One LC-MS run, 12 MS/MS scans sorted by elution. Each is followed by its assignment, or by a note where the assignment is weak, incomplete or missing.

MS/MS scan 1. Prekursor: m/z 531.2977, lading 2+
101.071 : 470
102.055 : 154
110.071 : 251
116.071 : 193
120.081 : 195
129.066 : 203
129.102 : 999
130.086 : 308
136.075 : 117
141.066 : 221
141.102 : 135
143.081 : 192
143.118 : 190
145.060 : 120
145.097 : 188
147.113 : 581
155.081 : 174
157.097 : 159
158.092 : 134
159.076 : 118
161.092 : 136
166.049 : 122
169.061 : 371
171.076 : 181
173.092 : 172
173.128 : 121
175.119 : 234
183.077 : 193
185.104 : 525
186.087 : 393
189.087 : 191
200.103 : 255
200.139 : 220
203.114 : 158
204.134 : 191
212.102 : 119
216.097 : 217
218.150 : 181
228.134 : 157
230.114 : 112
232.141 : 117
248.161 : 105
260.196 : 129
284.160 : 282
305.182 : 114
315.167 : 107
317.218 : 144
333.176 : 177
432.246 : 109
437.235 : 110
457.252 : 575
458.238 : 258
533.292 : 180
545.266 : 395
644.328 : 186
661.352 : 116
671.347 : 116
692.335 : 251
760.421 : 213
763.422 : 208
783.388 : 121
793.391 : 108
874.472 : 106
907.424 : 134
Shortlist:
1) STLVQTVE(+57.02)K | 75%
Observed mass: 1060.581 Da
Fragment ions: 129.102: y1-H2O+; 147.113: y1+; 101.071: imm Q; 130.086: y1-NH3+; 284.160: b3-H2O+; 760.421: y6+; 189.087: b2+; 644.328: y5-NH3+; 171.076: b2-H2O+; 533.292: y4+; 333.176: y2+; 161.092: a2+; 661.352: y5+; 432.246: y3+; 315.167: y2-H2O+

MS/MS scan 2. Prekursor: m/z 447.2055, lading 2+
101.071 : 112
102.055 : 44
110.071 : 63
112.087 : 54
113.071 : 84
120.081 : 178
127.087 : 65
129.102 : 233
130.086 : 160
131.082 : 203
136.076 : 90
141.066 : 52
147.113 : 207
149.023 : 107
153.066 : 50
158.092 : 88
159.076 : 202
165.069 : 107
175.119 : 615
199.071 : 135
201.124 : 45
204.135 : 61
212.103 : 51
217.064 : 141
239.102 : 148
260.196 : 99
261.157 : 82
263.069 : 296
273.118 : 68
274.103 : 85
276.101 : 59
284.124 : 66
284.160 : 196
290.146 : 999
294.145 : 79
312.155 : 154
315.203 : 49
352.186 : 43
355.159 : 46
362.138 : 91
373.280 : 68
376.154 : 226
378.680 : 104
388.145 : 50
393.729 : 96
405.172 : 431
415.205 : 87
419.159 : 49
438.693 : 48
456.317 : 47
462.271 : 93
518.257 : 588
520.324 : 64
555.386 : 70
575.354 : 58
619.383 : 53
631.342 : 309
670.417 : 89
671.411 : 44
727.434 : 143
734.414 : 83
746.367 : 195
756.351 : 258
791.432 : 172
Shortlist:
1) M(+15.99)DLIDDR | 99%
Protein's organism: Chlorella vulgaris
Observed mass: 892.396 Da
Cleavage: one end was not made by the enzyme
Fragment ions: 290.146: y2+; 175.119: y1+; 518.257: y4+; 405.172: y3+; 631.342: y5+; 263.069: b2+; 376.154: b3+; 746.367: y6+; 312.155: b3-CH4SO+; 199.071: b2-CH4SO+; 158.092: y1-NH3+; 415.205: prec-CH4SO++; 273.118: y2-NH3+; 112.087: imm R-NH3; 388.145: y3-NH3+; 438.693: prec-NH3++

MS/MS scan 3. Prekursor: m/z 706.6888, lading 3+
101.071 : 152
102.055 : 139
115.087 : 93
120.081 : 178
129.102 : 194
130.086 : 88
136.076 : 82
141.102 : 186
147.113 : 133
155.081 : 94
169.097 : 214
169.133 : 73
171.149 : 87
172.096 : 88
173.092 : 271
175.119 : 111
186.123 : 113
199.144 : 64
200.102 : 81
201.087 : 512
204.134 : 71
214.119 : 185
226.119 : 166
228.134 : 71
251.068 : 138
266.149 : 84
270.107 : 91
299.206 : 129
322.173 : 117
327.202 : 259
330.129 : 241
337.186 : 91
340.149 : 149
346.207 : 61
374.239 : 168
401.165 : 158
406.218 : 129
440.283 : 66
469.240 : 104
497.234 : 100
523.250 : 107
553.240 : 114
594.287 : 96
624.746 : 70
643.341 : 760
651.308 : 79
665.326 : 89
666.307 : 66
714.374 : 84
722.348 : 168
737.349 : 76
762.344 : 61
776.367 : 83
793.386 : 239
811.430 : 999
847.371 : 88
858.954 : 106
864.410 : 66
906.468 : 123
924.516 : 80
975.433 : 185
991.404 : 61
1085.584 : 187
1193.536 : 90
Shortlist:
1) AEEAPPAAGEAGAALPAPGDGGIK picked at isotope +1 | 90%
Protein's organism: Chlorella vulgaris
Observed mass: 2117.045 Da (M+1 peak)
Fragment ions: 811.430: y9+; 643.341: y7+; 201.087: b2+; 173.092: a2+; 330.129: b3+; 169.097: int(AP); 129.102: y1-H2O+; 141.102: int(AP-CO); 374.239: y4+; 226.119: int(APG); 401.165: b4+; 102.055: imm E; 147.113: y1+; 299.206: y3-H2O+; 406.218: y9++; 322.173: y7++; 523.250: int(PPAAGE); 858.954: y20++; 497.234: int(PAAGEA); 155.081: int(PG); 337.186: int(APPA); 270.107: int(PGD); 1193.536: b14+; 130.086: y1-NH3+; 714.374: y8+; 266.149: int(APP); 200.102: int(AAG); 924.516: y10+; 737.349: b8+; 228.134: int(GGI); 666.307: b7+

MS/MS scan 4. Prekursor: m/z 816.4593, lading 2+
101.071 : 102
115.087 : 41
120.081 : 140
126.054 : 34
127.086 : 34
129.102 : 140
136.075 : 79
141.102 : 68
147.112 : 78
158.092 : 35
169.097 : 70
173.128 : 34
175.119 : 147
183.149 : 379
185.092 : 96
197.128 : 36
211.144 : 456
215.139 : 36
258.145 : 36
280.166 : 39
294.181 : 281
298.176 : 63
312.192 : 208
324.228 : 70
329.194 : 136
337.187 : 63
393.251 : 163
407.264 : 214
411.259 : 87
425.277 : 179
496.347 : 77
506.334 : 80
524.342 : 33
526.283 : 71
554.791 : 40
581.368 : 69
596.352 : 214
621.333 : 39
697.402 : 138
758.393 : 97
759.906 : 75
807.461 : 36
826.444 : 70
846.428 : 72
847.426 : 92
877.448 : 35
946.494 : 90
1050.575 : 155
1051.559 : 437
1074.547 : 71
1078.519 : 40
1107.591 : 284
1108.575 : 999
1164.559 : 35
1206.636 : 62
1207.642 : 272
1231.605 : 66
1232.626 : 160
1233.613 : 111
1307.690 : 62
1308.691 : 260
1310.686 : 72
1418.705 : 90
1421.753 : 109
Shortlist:
1) LPITVGPQQ(+0.98)TPAVGPR | 90%
2) LPITVGPQ(+0.98)QTPAVGPR | 5%
The doubt is over which residue is modified.
Protein's organism: Chlorella vulgaris
Observed mass: 1630.904 Da
Fragment ions (top candidate): 1108.575: y11+; 211.144: b2+; 1051.559: y10+; 183.149: a2+; 294.181: int(PIT-H2O); 1207.642: y12+; 1308.691: y13+; 596.352: y6+; 407.264: b4-H2O+; 312.192: int(PIT); 425.277: b4+; 175.119: y1+; 697.402: y7+; 329.194: y3+; 101.071: imm Q; 411.259: int(PITV); 506.334: b5-H2O+; 496.347: a5+; 526.283: y10++; 324.228: b3+; 169.097: int(PA); 826.444: y8+; 581.368: b6+; 141.102: int(PA-CO); 554.791: y11++; 215.139: int(IT); 807.461: prec-H2O++; 258.145: int(TVG); 197.128: int(IT-H2O); 158.092: y1-NH3+; 524.342: b5+

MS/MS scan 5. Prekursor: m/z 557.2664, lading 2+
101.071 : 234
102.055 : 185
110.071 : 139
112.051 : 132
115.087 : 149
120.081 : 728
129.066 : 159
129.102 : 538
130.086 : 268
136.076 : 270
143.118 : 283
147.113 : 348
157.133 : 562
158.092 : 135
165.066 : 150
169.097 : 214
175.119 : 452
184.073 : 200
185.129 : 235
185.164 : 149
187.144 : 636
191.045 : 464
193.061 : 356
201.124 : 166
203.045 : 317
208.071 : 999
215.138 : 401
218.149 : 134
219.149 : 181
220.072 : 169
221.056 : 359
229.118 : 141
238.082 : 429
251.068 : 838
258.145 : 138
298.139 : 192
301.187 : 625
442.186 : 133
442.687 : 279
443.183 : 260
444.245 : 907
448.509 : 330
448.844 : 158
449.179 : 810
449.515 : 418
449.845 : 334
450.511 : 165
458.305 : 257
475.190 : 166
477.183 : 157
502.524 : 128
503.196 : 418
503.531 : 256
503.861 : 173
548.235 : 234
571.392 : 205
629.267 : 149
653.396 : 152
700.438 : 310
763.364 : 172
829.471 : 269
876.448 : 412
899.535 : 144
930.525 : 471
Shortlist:
1) M(+15.99)GLDDVFTAK picked at isotope +1 | 30%
Observed mass: 1112.518 Da (M+1 peak)
Fragment ions: 120.081: imm F; 301.187: y3-H2O+; 129.102: y1-H2O+; 147.113: y1+; 130.086: y1-NH3+; 201.124: y2-NH3+; 629.267: b6-H2O+; 218.149: y2+

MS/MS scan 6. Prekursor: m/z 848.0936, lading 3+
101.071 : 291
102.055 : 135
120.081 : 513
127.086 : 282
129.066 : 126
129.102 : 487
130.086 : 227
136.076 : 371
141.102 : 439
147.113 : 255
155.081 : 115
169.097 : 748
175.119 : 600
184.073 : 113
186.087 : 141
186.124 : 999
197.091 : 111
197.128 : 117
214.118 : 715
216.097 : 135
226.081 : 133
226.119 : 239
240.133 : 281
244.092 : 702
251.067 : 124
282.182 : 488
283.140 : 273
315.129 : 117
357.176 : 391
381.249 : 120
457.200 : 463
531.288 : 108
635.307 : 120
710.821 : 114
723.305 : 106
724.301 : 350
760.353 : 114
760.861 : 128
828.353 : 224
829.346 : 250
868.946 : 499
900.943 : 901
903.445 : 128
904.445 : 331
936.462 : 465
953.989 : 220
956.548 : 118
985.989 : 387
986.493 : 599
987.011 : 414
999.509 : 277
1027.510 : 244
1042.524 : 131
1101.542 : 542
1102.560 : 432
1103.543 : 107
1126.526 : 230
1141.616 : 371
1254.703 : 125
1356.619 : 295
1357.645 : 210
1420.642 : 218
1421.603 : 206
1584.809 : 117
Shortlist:
1) NVNEIVAPALVGM(+15.99)DPTKQEEVDR picked at isotope +2 | 90%
Protein's organism: Chlorella vulgaris
Observed mass: 2541.259 Da (M+2 peak)
Fragment ions: 186.124: a2+; 900.943: y16++; 214.118: b2+; 175.119: y1+; 986.493: y8-H2O+; 1101.542: y9+; 868.946: y16-CH4SO++; 282.182: int(PAL); 936.462: y17++; 457.200: b4+; 357.176: int(NEI); 985.989: y18++; 904.445: y7+ iso1; 101.071: imm Q; 240.133: int(APA); 953.989: y18-CH4SO++; 1420.642: y12+; 102.055: imm E; 1042.524: y19++; 760.861: y13++ iso1; 903.445: y7+; 381.249: int(IVAP); 710.821: y12++; 760.353: y13++; 197.091: b2-NH3+

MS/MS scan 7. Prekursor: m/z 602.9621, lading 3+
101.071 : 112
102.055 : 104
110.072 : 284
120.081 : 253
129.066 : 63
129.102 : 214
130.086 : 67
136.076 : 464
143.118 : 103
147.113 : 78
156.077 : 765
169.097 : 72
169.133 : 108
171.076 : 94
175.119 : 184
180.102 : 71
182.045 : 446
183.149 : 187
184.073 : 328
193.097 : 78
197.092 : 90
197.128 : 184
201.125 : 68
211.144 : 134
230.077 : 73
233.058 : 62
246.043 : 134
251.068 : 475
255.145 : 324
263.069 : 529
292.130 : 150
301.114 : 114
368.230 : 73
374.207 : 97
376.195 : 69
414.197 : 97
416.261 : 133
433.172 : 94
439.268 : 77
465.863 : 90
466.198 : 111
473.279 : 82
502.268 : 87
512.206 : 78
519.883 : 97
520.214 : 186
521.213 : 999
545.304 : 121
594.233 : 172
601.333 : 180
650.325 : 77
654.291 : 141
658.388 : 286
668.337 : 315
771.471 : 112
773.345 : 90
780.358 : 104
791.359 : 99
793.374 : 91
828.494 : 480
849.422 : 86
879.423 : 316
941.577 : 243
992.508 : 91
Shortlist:
1) VPIYQYDLM(+15.99)GGDAIVH | 99%
Protein's organism: Chlorella vulgaris
Observed mass: 1805.864 Da
Cleavage: one end was not made by the enzyme
Fragment ions: 156.077: y1+; 136.076: imm Y; 255.145: y2+; 879.423: b7+; 668.337: y7+; 110.072: imm H; 197.128: b2+; 601.333: b5+; 301.114: int(GGDA); 101.071: imm Q; 169.133: a2+; 780.358: int(PIYQYD); 374.207: int(PIY); 433.172: int(DLM(+15.99)G); 992.508: b8+; 502.268: int(PIYQ); 473.279: b4+; 650.325: y7-H2O+; 439.268: y4+; 230.077: int(GGD); 368.230: y3+

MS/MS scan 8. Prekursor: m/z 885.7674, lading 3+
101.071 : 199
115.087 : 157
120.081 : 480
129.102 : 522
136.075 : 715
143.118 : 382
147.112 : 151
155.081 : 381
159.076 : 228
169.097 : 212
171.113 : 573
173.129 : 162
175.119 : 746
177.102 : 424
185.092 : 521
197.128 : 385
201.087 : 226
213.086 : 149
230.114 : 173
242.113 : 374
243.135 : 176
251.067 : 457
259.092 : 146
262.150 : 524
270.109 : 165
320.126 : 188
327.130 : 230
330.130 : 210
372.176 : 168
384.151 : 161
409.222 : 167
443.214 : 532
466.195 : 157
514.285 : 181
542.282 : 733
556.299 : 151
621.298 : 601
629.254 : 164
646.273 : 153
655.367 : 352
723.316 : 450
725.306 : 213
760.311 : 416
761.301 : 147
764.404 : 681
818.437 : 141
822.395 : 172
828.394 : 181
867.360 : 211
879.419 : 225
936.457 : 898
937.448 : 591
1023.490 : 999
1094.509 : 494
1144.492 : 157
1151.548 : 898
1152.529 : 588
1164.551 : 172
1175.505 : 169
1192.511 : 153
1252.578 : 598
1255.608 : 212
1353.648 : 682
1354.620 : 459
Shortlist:
1) VAEELIYGPDNVTTGASGDFQQVSR picked at isotope +2 | 98%
Protein's organism: Chlorella vulgaris
Observed mass: 2654.280 Da (M+2 peak)
Fragment ions: 1023.490: y9+; 936.457: y8+; 1151.548: y11+; 175.119: y1+; 542.282: b5+; 136.075: imm Y; 1353.648: y13+; 764.404: y6+; 1252.578: y12+; 171.113: b2+; 443.214: int(AEEL); 262.150: y2+; 185.092: int(PD-CO); 1094.509: y10+; 120.081: imm F; 143.118: a2+; 155.081: int(GP); 655.367: b6+; 327.130: int(PDN); 159.076: int(TG); 201.087: int(AE); 879.419: y7+; 330.130: int(AEE); 101.071: imm Q; 320.126: int(GDF); 514.285: a5+; 828.394: y23+++; 243.135: int(EL); 230.114: int(TGA); 372.176: int(EEL); 270.109: int(GPD); 384.151: int(GPDN); 213.086: int(PD); 259.092: int(EE); 818.437: b7+

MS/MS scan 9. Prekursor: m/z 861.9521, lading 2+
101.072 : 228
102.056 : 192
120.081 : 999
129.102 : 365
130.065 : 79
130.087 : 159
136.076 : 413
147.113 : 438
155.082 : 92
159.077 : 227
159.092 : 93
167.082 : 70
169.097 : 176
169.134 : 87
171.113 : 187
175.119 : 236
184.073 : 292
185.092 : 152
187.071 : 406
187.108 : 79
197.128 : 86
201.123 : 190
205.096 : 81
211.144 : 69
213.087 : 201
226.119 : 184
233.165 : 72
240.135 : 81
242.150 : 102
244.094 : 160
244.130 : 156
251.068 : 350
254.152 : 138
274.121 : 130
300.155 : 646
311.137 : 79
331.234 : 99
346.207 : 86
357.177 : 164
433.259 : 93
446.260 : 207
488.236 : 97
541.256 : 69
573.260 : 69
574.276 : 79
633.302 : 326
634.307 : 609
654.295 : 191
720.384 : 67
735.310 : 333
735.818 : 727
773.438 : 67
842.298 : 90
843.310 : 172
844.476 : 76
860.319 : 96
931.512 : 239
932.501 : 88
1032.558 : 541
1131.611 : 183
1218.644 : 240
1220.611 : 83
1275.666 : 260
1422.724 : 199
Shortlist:
1) DAIFGSVTSADLVDAIK picked at isotope +1 | 99%
Protein's organism: Chlorella vulgaris
Observed mass: 1721.890 Da (M+1 peak)
Fragment ions: 120.081: imm F; 300.155: b3+; 1032.558: y10+; 147.113: y1+; 187.071: b2+; 129.102: y1-H2O+; 1275.666: y13+; 1218.644: y12+; 931.512: y9+; 159.077: a2+; 446.260: y4+; 1422.724: y14+; 226.119: int(GSV-H2O); 1131.611: y11+; 130.087: y1-NH3+; 244.130: int(GSV); 331.234: y3+; 844.476: y8+; 573.260: b6-H2O+; 773.438: y7+

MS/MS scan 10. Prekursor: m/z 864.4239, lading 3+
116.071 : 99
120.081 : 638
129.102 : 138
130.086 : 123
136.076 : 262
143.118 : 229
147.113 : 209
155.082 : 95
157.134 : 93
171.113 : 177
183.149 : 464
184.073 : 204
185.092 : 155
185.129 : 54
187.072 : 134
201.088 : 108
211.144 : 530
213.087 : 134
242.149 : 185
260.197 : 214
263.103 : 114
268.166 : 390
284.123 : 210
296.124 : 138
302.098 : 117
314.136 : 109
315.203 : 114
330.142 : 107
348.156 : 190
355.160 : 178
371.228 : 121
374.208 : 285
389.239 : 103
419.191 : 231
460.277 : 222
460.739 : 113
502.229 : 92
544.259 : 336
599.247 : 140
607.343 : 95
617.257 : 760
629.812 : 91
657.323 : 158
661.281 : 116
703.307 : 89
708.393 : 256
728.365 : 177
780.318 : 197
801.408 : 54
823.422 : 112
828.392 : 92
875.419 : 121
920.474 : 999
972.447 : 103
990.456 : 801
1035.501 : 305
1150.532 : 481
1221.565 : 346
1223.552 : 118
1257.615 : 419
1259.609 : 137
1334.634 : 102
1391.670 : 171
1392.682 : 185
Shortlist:
1) PLYPGEAFDPLGLADDPDTFAELK | 99%
Protein's organism: Chlorella vulgaris
Observed mass: 2590.250 Da
Cleavage: one end was not made by the enzyme
Fragment ions: 920.474: y8+; 990.456: b9+; 617.257: int(PGEAFD); 120.081: imm F; 211.144: b2+; 1150.532: y10+; 183.149: a2+; 1257.615: b12+; 268.166: int(PLG); 1221.565: y11+; 1035.501: y9+; 374.208: b3+; 136.076: imm Y; 708.393: y6+; 143.118: int(LG-CO); 460.277: y4+; 260.197: y2+; 284.123: int(PGE); 147.113: y1+; 348.156: int(EAF); 242.149: int(GLA); 1392.682: y13+ iso1; 355.160: int(PGEA); 171.113: int(LG); 728.365: b7+; 1391.670: y13+; 657.323: b6+; 185.092: int(DP-CO); 296.124: int(PDT-H2O); 129.102: y1-H2O+; 187.072: int(GE); 213.087: int(DP); 130.086: y1-NH3+; 371.228: y3-H2O+; 302.098: int(ADD); 661.281: int(PDTFAE); 263.103: int(FD); 460.739: y8++; 823.422: y7+; 314.136: int(PDT); 201.088: int(EA); 330.142: int(EAF-H2O); 389.239: y3+; 972.447: b9-H2O+; 607.343: y5+; 155.082: int(PG); 157.134: int(LA-CO); 502.229: int(PGEAF); 801.408: y15++; 185.129: int(LA)

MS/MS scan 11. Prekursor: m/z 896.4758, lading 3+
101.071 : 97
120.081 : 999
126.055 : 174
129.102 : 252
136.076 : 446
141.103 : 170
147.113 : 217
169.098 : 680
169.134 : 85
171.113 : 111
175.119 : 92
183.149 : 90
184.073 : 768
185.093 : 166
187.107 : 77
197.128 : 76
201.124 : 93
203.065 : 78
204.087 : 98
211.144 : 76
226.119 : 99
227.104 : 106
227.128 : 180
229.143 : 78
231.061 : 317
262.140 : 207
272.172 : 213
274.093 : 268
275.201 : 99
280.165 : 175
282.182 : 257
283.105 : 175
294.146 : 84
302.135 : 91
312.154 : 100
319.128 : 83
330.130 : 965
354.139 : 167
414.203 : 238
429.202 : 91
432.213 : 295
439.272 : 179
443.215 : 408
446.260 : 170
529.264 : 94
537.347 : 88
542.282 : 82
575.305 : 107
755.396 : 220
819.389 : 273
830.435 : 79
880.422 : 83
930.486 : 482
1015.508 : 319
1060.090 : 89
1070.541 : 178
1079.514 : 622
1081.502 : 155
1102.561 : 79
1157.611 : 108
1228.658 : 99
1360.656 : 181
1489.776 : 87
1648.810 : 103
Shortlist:
1) DDVIVSPSILSANFANLGAQVEAIDK picked at isotope +1 | 85%
Protein's organism: Chlorella vulgaris
Observed mass: 2686.406 Da (M+1 peak)
Fragment ions: 120.081: imm F; 330.130: b3+; 930.486: y9+; 443.215: b4+; 231.061: b2+; 129.102: y1-H2O+; 147.113: y1+; 262.140: y2+; 446.260: y4+; 1157.611: y11+; 575.305: y5+; 1228.658: y12+; 101.071: imm Q; 302.135: a3+; 1489.776: y14+; 542.282: b5+; 203.065: a2+

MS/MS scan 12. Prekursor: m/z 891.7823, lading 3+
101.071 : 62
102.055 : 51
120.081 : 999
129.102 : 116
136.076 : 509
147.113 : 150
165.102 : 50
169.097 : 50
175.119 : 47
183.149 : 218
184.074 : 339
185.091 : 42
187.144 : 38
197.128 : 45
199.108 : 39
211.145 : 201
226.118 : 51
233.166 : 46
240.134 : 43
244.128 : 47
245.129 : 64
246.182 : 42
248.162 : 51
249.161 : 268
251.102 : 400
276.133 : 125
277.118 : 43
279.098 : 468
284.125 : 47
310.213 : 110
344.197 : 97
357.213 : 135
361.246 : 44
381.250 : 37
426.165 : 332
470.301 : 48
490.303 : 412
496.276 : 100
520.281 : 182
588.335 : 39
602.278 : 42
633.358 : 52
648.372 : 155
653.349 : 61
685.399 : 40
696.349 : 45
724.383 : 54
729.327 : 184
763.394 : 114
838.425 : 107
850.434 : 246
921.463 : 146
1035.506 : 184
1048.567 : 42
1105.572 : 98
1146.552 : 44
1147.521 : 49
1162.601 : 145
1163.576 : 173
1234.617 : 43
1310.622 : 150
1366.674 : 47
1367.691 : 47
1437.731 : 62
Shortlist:
1) DYFLPIVADAEAGFGGPLNAYELTK picked at isotope +2 | 99%
Protein's organism: Chlorella vulgaris
Observed mass: 2672.325 Da (M+2 peak)
Fragment ions: 120.081: imm F; 136.076: imm Y; 279.098: b2+; 251.102: a2+; 426.165: b3+; 183.149: int(LP-CO); 211.145: int(LP); 147.113: y1+; 1162.601: y11+; 276.133: int(AGF); 129.102: y1-H2O+; 310.213: int(PIV); 838.425: y7+; 496.276: int(PIVAD); 1105.572: b10+; 1437.731: y14+; 653.349: y5+; 724.383: y6+; 102.055: imm E; 248.162: y2+; 1366.674: y13+; 361.246: y3+; 1234.617: b11+; 1048.567: y9+; 381.250: int(PIVA)

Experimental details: Sample source (organism): Chlorella vulgaris. Recorded for this sample: material: whole cells; treatment: spark discharge; extract: pellet; time: directly processed. Cleavage enzyme: trypsin. Recorded with HCD fragmentation (instrument: Q Exactive).